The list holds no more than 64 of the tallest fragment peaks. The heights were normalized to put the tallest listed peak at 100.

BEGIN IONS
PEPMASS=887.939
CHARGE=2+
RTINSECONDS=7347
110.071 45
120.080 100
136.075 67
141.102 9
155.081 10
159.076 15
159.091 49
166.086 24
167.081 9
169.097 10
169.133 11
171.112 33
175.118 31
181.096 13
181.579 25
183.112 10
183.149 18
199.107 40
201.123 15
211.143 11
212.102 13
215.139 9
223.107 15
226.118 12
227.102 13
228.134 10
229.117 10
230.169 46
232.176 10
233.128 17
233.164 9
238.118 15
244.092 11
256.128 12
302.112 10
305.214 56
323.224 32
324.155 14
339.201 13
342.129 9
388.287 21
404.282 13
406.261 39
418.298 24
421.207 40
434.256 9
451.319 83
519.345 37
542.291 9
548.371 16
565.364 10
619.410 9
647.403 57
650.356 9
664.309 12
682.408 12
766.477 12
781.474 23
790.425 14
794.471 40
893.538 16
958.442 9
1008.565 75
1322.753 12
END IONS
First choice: (tmtpro)-TIQFVDWC(cam)PTGF [secure]
Intensity explained: 41% | Bond coverage: 10 of 11 | Observed mass: 1773.863 Da | Residues the ladder does not order: W7-C8
Annotated peaks:
120.080  imm(F)
159.091  imm(W)
166.086  y1
223.107  y2
238.118  int(PTG-H2O)
256.128  int(PTG)
305.214  cleaved tag
324.155  y3
406.261  b1
421.207  y4
519.345  b2
619.410  a3
647.403  b3
766.477  a4
794.471  b4
893.538  b5
1008.565  b6

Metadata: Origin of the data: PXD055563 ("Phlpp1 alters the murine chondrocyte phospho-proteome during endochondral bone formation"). The analysed material came from Mus musculus. Digest: trypsin. Spectra from Orbitrap Fusion Lumos.